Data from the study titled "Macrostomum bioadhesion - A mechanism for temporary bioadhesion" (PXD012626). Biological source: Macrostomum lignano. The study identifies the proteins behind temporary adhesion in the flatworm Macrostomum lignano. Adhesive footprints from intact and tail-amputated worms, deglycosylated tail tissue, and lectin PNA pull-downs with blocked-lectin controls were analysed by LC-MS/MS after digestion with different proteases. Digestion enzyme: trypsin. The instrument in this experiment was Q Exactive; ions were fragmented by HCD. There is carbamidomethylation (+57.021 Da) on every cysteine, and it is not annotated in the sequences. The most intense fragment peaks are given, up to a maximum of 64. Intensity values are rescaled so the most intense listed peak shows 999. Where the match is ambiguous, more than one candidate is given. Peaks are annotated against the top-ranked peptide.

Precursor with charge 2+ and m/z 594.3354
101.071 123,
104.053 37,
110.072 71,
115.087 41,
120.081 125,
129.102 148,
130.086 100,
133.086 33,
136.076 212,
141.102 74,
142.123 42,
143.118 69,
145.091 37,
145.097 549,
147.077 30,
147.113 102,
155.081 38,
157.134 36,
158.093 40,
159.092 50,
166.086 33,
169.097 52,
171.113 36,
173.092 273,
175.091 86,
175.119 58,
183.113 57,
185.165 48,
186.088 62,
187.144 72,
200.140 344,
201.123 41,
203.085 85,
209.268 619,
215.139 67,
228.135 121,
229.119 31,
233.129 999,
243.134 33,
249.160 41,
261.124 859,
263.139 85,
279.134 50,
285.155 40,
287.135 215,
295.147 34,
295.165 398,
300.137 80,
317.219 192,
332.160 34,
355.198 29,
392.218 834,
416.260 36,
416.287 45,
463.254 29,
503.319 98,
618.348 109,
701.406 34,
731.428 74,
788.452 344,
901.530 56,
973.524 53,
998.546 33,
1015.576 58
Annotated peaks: 129.102 is y1-H2O, 130.086 is y1-NH3, 145.097 is a2, 147.113 is y1, 155.081 is b2-H2O, 173.092 is b2, 285.155 is internal NLG, 287.135 is b3, 317.219 is y3, 416.287 is y4, 503.319 is y5, 618.348 is y6, 731.428 is y7, 788.452 is y8, 901.530 is y9, 998.546 is y10-NH3, 1015.576 is y10
Candidate: TANLGLDSVGIK (prob. 0.99)
Modified residues: none
Molecular formula: C51H90N14O18
Calculated mass: 1186.6558 Da
Intensity explained: 28%
Bonds covered: 9 of 11
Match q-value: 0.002
Neutral mass: 1186.656 Da
Order not fixed by the main ion series: T1-A2, G10-I11